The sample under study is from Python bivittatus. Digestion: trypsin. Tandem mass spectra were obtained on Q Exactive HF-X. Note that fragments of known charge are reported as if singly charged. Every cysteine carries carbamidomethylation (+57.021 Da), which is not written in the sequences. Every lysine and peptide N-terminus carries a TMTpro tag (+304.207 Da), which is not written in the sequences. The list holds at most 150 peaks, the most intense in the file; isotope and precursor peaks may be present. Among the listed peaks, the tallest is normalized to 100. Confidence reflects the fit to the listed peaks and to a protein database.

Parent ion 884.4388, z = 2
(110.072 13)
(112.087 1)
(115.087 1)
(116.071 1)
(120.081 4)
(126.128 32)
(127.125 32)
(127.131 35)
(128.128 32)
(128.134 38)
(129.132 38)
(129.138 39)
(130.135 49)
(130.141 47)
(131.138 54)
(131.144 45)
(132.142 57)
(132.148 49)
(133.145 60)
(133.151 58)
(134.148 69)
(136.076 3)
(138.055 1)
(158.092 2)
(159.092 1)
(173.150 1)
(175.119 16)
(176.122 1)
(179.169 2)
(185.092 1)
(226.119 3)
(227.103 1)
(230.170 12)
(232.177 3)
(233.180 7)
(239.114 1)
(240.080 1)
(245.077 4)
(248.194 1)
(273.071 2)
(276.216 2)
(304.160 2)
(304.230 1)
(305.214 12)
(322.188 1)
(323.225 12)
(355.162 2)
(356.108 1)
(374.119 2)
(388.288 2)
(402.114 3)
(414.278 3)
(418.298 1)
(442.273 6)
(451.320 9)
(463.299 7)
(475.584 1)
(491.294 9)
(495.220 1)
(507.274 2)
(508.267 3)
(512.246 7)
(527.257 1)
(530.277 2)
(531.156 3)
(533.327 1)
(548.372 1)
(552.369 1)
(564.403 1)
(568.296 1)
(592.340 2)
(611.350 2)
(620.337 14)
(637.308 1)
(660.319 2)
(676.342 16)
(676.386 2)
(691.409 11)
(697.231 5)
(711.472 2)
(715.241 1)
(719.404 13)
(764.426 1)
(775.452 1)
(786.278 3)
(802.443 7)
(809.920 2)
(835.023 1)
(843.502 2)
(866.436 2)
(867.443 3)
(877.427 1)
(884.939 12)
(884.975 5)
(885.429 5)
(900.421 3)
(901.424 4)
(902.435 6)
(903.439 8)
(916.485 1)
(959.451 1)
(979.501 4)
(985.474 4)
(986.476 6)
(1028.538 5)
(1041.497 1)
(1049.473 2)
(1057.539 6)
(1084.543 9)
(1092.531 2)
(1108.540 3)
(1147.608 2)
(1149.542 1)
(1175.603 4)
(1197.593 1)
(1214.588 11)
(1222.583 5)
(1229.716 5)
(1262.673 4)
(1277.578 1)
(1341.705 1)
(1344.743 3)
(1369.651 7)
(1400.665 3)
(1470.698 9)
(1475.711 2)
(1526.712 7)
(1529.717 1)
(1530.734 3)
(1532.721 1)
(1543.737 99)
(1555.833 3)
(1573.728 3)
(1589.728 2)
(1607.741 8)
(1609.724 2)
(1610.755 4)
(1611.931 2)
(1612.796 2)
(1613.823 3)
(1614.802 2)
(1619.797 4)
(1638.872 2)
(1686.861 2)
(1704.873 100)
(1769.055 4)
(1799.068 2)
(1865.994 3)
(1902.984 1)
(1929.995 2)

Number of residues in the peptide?
11 amino acid residues.

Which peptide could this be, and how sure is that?
WEVM[+15.9949]PEFPQER
Probability: 99%

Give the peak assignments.
reporter	134.148
reporter	133.145
reporter	133.151
reporter	132.142
reporter	131.138
reporter	130.135
reporter	132.148
reporter	130.141
reporter	131.144
reporter	129.138
reporter	128.134
reporter	129.132
reporter	127.131
reporter	127.125
reporter	126.128
reporter	128.128
y1	175.119
y5	676.342
b2	620.337
b3	719.404
cleaved tag	305.214
a3	691.409
y9-64	1084.543
b1	491.294
y4-17	512.246
b4-64	802.443
a1	463.299
y7	902.435
b6-64	1028.538
b7-64	1175.603
imm F	120.081
y8-64	985.474
b4 iso1	867.443
b4	866.436
b6	1092.531
a2	592.340
y1-17	158.092
y2	304.160
y8	1049.473
y10	1277.578
imm W	159.092
y1 iso1	176.122
imm R-17	112.087